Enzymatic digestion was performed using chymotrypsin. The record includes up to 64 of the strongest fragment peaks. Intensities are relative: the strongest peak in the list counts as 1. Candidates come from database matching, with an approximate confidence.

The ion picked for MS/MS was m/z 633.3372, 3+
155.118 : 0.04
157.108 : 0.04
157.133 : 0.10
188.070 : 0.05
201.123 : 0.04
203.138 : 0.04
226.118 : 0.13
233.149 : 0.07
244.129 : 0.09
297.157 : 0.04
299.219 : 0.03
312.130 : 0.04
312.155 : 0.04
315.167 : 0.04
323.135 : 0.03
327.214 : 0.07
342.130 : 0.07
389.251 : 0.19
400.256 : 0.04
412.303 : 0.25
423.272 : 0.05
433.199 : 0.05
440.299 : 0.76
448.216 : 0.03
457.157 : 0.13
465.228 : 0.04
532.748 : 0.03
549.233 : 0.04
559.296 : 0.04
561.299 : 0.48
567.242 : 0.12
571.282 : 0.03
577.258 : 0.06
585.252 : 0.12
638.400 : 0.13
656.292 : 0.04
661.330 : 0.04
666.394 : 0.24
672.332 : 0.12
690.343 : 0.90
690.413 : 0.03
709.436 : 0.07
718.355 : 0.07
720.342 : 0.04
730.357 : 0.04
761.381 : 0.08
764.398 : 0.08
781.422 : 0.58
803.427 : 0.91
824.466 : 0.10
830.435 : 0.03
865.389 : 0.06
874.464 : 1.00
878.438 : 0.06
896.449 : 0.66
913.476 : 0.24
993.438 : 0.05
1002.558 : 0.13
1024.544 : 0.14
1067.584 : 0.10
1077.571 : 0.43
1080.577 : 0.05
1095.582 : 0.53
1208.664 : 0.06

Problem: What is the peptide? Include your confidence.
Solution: RGLLPEDDKAIEGDRTL [99%]

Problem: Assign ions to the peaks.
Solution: y2 = 233.149; y4-NH3^2 = 244.129; a3 = 299.219; int. DKA = 315.167; b3 = 327.214; int. PED = 342.130; y3 = 389.251; a4 = 412.303; b4-NH3 = 423.272; b4 = 440.299; int. PEDD = 457.157; y10^2 = 559.296; y5 = 561.299; int. PEDDK = 585.252; a6 = 638.400; int. PEDDKA = 656.292; b6 = 666.394; y6-H2O = 672.332; y6 = 690.343; b7-NH3 = 764.398; b7 = 781.422; y7 = 803.427; y8 = 874.464; b8-H2O = 878.438; b8 = 896.449; y9 = 1002.558; b9 = 1024.544; a10 = 1067.584; b10-H2O = 1077.571; b10 = 1095.582; b11 = 1208.664

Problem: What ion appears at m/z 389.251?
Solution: The peak at m/z 389.251 is y3: the last 3 residues (RTL), charge 1+.

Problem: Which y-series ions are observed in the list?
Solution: y2, y3, y5, y6, y7, y8, y9 and y10.

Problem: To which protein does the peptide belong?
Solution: 2-hydroxyacyl-CoA lyase (hacl-1, Q17474), residues 545 to 561.

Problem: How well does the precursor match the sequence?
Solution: Referenced to the computed m/z of 633.3374, the error is -0.4 ppm.